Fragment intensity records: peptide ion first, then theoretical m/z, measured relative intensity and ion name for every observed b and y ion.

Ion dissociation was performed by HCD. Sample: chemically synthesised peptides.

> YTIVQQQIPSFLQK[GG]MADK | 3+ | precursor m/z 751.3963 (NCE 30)
147.113[6] y_1;
262.140[8] y_2;
265.118[19] b_2;
333.177[6] y_3;
378.202[9] b_3;
464.217[8] y_4;
474.253[4] y_7++;
477.271[12] b_4;
591.303[2] y_9++;
605.329[6] b_5;
639.829[66] y_10++;
696.371[7] y_11++;
706.355[16] y_5;
733.388[9] b_6;
824.430[3] y_13++;
834.414[15] y_6;
861.446[18] b_7;
888.459[6] y_14++;
937.993[5] y_15++;
947.498[19] y_7;
974.531[7] b_8;
994.535[3] y_16++;
1094.566[8] y_8;
1181.598[11] y_9;
1278.651[100] y_10;
1391.735[8] y_11

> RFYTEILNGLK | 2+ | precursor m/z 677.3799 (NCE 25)
147.113[91] y_1;
260.197[20] y_2;
317.218[45] y_3;
431.261[30] y_4;
462.253[19] b_7++;
519.274[18] b_8++;
544.345[20] y_5;
547.785[81] b_9++;
657.429[21] y_6;
697.330[31] b_5;
810.414[56] b_6;
923.499[56] b_7;
1037.542[43] b_8;
1094.563[100] b_9;
1197.651[14] y_10;
1207.647[99] b_10

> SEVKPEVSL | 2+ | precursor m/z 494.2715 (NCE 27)
132.102[54] y_1;
217.082[61] b_2;
219.134[100] y_2;
316.150[11] b_3;
318.202[2] y_3;
335.674[2] b_6++;
385.208[5] b_7++;
428.724[8] b_8++;
444.245[4] b_4;
541.298[13] b_5;
544.298[26] y_5;
670.341[27] b_6;
672.393[26] y_6;
769.409[76] b_7;
771.461[56] y_7;
856.441[37] b_8

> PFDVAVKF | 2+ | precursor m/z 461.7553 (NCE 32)
166.086[30] y_1;
245.128[24] b_2;
294.181[75] y_2;
360.155[100] b_3;
393.250[17] y_3;
459.224[34] b_4;
464.287[12] y_4;
530.261[66] b_5;
563.355[10] y_5;
629.329[9] b_6;
678.382[30] y_6;
757.424[3] b_7;
825.451[26] y_7

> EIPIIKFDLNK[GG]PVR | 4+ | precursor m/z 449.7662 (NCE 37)
175.119[25] y_1;
186.124[10] y_3++;
243.134[4] b_2;
274.187[10] y_2;
307.193[3] y_4++;
371.240[100] y_3;
613.378[16] y_4;
615.851[13] y_9++;
672.393[5] y_10++;
727.421[15] y_5;
840.505[10] y_6;
955.532[14] y_7;
956.545[7] b_8;
1102.600[21] y_8;
1230.695[3] y_9

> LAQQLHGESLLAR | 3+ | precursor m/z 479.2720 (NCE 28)
175.119[6] y_1;
185.128[20] b_2;
246.156[4] y_2;
313.187[3] b_3;
359.240[7] y_3;
441.246[3] b_4;
441.743[18] y_8++;
472.324[2] y_4;
498.285[8] y_9++;
559.356[9] y_5;
562.315[12] y_10++;
626.344[34] y_11++;
661.862[100] y_12++;
688.399[4] y_6;
745.420[27] y_7;
882.479[21] y_8;
964.485[1] b_9;
995.563[9] y_9;
1123.622[2] y_10

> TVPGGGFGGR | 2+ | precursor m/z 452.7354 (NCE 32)
175.119[2] y_1;
201.123[8] b_2;
289.162[3] y_3;
352.677[100] y_8++;
436.230[2] y_4;
493.252[3] y_5;
550.273[20] y_6;
607.295[65] y_7;
704.347[49] y_8

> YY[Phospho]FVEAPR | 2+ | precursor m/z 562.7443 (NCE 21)
175.119[3] y_1;
272.172[29] y_2;
343.209[53] y_3;
359.698[1] y_6++;
407.100[96] b_2;
472.251[60] y_4;
554.169[47] b_3;
571.320[35] y_5;
653.237[31] b_4;
718.388[100] y_6;
782.280[22] b_5;
853.317[8] b_6;
961.418[22] y_7

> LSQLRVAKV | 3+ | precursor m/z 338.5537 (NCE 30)
118.086[36] y_1;
201.123[12] b_2;
246.181[37] y_2;
286.698[4] y_5++;
317.218[10] y_3;
329.182[4] b_3;
343.240[7] y_6++;
349.221[10] b_6++;
407.269[18] y_7++;
442.266[32] b_4;
450.785[100] y_8++;
572.388[19] y_5;
685.472[82] y_6;
697.436[12] b_6;
813.531[4] y_7